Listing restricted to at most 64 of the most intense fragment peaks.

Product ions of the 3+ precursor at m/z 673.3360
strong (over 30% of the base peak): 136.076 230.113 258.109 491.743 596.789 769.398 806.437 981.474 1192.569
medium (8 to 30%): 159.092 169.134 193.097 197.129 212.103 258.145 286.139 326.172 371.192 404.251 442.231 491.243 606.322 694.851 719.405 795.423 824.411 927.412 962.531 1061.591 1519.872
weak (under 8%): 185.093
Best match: [Carbamidomethyl]-AELASTPVPNPDHQESLR
Reliability: doubtful
Precursor neutral mass: 2016.986 Da
Peak labels: y(6) = 769.40 | y(8) +PD = 981.47 | y(8)^2 = 491.24 | y(10) +PN = 1192.57 | y(10)^2 = 596.79 | y(12)^2 +PV = 694.85 | y(15)^2 +AST = 824.41 | b(2) +[Carbamidomethyl]-AE = 258.11 | b(3) +L = 371.19 | b(4) +A = 442.23 | a(2) = 230.11 | internal PV-CO = 169.13 | internal PV = 197.13 | internal PN = 212.10 | internal STP = 286.14

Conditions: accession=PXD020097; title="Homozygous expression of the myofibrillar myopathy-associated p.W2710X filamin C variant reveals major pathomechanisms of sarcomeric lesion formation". Source organism: Mus musculus. Recorded for this sample: material: soleus muscle fiber sarcoplasm, laser-microdissected; extract: tryptic digest. Proteins were subjected to digestion with trypsin. Which instrument? Q Exactive.